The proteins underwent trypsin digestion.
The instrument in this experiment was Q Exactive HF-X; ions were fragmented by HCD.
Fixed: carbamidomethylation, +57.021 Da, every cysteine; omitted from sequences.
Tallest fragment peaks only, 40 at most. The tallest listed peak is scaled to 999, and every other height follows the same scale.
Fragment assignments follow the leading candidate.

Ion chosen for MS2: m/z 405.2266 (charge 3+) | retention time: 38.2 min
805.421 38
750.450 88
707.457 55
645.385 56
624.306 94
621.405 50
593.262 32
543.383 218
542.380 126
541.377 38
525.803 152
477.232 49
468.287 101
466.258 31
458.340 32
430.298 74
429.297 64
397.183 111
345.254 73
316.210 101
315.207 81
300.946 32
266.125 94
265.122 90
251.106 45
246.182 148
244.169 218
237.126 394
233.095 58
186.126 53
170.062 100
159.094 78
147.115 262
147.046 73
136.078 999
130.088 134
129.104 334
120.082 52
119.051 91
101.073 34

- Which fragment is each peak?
  147.12 y1+, 246.18 y2+, 345.25 y3+, 458.34 y4+, 621.41 y5+, 750.45 y6+, 468.29 y8++, 525.80 y9++, 593.26 b5+, 129.10 y1-H2O+, 130.09 y1-NH3+, 251.11 a2+, 186.13 GK internal, 136.08 imm Y

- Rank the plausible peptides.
  YDGKEYLVVK [very high, 99%]